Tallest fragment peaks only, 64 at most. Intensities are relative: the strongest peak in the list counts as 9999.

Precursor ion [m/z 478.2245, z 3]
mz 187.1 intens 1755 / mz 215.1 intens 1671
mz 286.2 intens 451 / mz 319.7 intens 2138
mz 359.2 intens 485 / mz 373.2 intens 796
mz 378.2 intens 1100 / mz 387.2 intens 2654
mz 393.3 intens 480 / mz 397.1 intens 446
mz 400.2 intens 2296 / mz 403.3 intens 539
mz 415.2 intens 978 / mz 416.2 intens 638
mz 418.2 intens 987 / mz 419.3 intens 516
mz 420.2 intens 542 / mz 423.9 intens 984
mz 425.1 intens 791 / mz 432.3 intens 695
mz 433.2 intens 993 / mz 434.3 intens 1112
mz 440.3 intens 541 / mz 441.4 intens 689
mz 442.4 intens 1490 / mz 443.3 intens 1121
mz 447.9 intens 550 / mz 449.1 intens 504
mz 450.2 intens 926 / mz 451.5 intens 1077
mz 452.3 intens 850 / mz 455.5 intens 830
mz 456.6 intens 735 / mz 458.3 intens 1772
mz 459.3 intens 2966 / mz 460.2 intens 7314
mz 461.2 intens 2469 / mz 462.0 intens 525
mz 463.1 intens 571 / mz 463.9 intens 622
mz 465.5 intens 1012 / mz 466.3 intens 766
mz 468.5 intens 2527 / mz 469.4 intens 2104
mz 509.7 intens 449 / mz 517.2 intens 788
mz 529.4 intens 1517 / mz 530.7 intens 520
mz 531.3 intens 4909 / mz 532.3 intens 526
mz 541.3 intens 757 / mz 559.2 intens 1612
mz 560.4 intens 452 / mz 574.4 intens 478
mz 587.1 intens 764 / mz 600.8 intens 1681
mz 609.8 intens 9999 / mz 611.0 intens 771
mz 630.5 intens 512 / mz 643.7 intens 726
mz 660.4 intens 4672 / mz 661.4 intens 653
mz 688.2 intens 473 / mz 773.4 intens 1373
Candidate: DVAEDGWEADVVK [confident, 99%]
Mods: none; Molecular formula: C62H93N15O24; Explained intensity: 49%; Cleavages seen: 7 of 12; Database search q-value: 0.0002; Order not fixed by the main ion series: D1-V2, D5-G6, D10-K13
Peak assignments:
* 187.1 = a2
* 215.1 = b2
* 286.2 = b3
* 378.2 = b7-H2O 2+
* 387.2 = b7 2+ or a4
* 397.1 = b4-H2O
* 415.2 = b4
* 423.9 = y7 2+
* 460.2 = y4
* 461.2 = y4 isotope
* 509.7 = y9 2+
* 531.3 = y5
* 532.3 = y5 isotope
* 574.4 = y10 2+
* 587.1 = b6
* 609.8 = y11 2+
* 660.4 = y6
* 661.4 = y6 isotope
* 773.4 = b7

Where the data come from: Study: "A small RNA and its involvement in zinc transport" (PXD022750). The sample is from Haloferax volcanii. Experimental condition: strain: H66; genotype: wild type; material: cells; extract: cytosolic fraction; medium: Hv-Ca medium with uracil; time: exponential phase (OD650 0.6-0.74). Cleaved with trypsin. Data were collected with CID fragmentation on LTQ Orbitrap Velos. Expect fragment mass errors of up to 0.5 m/z.